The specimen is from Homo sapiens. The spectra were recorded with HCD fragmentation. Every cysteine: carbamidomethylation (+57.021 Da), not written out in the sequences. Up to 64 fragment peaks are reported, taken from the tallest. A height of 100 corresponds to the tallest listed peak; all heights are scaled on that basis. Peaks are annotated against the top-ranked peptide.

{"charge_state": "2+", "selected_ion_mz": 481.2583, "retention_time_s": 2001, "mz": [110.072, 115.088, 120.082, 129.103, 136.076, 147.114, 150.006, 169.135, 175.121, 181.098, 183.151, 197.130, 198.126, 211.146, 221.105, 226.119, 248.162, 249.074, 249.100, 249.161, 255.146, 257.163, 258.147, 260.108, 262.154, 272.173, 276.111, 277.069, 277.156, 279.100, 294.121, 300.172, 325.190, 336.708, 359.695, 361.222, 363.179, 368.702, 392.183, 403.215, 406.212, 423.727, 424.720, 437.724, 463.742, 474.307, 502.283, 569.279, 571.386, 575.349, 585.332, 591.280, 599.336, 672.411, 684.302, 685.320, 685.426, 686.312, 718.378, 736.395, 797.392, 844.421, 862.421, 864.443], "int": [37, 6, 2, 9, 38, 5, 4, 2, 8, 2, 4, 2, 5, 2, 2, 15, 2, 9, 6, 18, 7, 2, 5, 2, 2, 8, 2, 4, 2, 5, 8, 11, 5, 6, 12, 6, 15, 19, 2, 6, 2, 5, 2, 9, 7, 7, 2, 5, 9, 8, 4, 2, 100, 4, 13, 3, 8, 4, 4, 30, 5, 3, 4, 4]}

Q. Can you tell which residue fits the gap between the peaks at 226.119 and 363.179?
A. It works out to 137.060, which fits histidine (H) (residue mass 137.059).

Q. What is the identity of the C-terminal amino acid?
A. Arginine [R].

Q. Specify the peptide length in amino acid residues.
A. Its length is 8 residues.

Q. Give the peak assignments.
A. {"imm H": 110.072, "internal PV-CO": 169.135, "y_1": 175.121, "internal PV": 197.130, "a_2": 198.126, "b_2": 226.119, "y_2-NH3": 255.146, "y_2": 272.173, "y_5^2+": 300.172, "b_3": 363.179, "y_6^2+": 368.702, "y_3": 403.215, "y_4": 502.283, "y_5": 599.336, "y_6": 736.395}

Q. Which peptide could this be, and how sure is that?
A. PQHPVMPR, 99%

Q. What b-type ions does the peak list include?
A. b2 and b3.

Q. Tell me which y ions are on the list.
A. y1, y2, y3, y4, y5 and y6.

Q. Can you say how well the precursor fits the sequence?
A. Error in ppm: +5.9 (calculated m/z 481.2555).

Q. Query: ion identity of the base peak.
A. The signal at m/z 599.336 is annotated y_5: the last 5 residues (PVMPR), charge 1+.